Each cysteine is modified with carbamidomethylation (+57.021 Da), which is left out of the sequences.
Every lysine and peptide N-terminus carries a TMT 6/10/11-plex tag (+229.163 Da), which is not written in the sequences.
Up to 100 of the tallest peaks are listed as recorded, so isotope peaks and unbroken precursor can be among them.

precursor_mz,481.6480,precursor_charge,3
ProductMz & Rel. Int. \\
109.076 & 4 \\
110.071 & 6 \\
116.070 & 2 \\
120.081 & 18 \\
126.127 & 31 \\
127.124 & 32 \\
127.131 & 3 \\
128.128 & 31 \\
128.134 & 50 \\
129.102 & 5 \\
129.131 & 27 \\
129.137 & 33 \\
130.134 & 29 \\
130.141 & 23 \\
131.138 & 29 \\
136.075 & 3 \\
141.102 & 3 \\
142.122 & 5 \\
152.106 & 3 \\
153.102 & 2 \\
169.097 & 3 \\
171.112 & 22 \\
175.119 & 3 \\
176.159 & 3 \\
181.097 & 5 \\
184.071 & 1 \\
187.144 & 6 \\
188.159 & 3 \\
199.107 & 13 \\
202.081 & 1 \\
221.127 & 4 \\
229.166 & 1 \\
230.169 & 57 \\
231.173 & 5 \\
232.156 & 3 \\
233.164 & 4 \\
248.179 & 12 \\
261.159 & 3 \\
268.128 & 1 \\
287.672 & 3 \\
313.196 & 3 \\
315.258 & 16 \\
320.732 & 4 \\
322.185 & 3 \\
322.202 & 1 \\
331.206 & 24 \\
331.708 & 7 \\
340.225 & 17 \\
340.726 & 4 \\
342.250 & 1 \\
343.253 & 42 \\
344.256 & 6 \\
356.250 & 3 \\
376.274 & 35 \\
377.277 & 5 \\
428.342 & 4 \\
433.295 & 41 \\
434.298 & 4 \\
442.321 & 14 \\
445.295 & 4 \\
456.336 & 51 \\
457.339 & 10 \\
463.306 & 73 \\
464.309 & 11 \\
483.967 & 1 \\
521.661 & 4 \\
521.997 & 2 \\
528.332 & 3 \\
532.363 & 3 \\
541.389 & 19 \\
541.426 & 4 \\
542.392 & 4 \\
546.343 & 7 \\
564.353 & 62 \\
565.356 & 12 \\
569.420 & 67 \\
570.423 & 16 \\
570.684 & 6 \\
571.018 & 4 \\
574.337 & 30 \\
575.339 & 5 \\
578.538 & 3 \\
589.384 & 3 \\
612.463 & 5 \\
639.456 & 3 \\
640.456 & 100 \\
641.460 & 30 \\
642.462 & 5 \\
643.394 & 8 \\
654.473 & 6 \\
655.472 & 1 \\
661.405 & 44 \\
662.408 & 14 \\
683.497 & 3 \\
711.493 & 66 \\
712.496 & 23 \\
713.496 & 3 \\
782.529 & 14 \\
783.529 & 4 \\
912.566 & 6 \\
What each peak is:
ion	m/z
y1 +K	376.274
y2 +S	463.306
y2++	232.156
y3 +T	564.353
y4 +P	661.405
y4++	331.206
b1 +I	343.253
b2 +L	456.336
b3 +L	569.420
b4 +A	640.456
b5 +A	711.493
b6 +A	782.529
y2-H2O	445.295
y3-H2O	546.343
y4-H2O	643.394
y4-H2O++	322.202
a1	315.258
a2	428.342
a3	541.426
a4	612.463
a5	683.497
int. AP-CO	141.102
int. AP	169.097
int. PT-CO	171.112
int. PT-H2O	181.097
int. PT	199.107
cleaved tag	230.169
tag reporter	126.127
tag reporter	127.124
tag reporter	127.131
tag reporter	128.128
tag reporter	128.134
tag reporter	129.131
tag reporter	129.137
tag reporter	130.134
tag reporter	130.141
tag reporter	131.138
cleaved tag isotope	231.173
y4++ isotope	331.708
b1 isotope	344.256
y1 isotope	377.277
b2 isotope	457.339
y2 isotope	464.309
y3 isotope	565.356
b3 isotope	570.423
b4 isotope	641.460
b4 2nd isotope	642.462
y4 isotope	662.408
b5 isotope	712.496
b5 2nd isotope	713.496
b6 isotope	783.529
Best candidate: ILLAAAPTSK
Reliability: 99%
Elemental formula: C61[13C]8H121N13[15N]2O17 | Precursor mass error: -3.6 ppm | Explained intensity: 80% | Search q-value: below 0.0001 | Order not shown by the fragments: none

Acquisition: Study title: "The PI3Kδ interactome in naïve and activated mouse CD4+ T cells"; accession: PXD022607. Sample source (organism): Mus musculus. Sample conditions: material: CD4+ T cell blasts; extract: streptavidin affinity purification; mixed: p110δ-AviTag vs control pull-down, unstimulated vs TCR-stimulated. Enzyme used for proteolysis: trypsin. Instrument used: Q Exactive Plus. Fragmentation used: HCD.